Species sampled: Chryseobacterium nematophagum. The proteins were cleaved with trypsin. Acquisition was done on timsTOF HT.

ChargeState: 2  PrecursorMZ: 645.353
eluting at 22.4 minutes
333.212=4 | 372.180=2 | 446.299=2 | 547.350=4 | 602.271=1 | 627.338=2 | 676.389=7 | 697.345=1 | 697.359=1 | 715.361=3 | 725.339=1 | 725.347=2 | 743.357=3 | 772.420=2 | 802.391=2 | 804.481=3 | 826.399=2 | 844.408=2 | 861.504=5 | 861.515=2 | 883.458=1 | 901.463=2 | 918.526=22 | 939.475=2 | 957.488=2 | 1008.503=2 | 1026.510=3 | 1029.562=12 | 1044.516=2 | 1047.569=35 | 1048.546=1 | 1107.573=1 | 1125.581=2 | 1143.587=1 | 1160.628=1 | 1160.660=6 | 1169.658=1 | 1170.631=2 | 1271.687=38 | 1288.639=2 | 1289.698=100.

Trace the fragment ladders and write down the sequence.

The neutral mass of the precursor (m/z 645.353, 2+) is 1288.691 Da.

y ions: C-terminus first, starting mass water plus a proton (19.018):
y? 333.212: +314.194 = a gap that fits K + W (order open)
y? 446.299: +113.087 = L/I
y? 547.350: +101.051 = T
y? 676.389: +129.039 = E
y? 804.481: +128.092 = K
y? 861.504: +57.023 = G
y? 918.526: +57.022 = G
y? 1047.569: +129.043 = E
y? 1160.660: +113.091 = L/I
The last y ion falls 129.04 short of MH+, which corresponds to E

b ions read from the N-terminal end; the starting point is a proton (1.007):
b? 372.180: +371.173 = an unassigned stretch
b? 743.357: +371.177 = an unassigned stretch
b? 844.408: +101.051 = T
b? 957.488: +113.080 = L/I
b? 1044.516: +87.028 = S
b? 1143.587: +99.071 = V
Going from the last b ion to the whole peptide (MH+ minus water): 128.10 = K

Matched peptide: EIEGGKETISVK. Calculated mass: 1288.687 Da. Note that the steps do not separate L from I.

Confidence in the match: 99%
Ion assignments: 333.21 y3 | 446.30 y4 | 547.35 y5 | 676.39 y6 | 804.48 y7 | 861.50 y8 | 918.53 y9 | 1047.57 y10 | 1160.66 y11 | 372.18 b3 | 743.36 b7 | 844.41 b8 | 957.49 b9 | 1044.52 b10 | 1143.59 b11 | 1029.56 y10-18 | 725.35 b7-18 | 826.40 b8-18 | 939.48 b9-18 | 1026.51 b10-18 | 1125.58 b11-18 | 715.36 a7 | 1289.70 p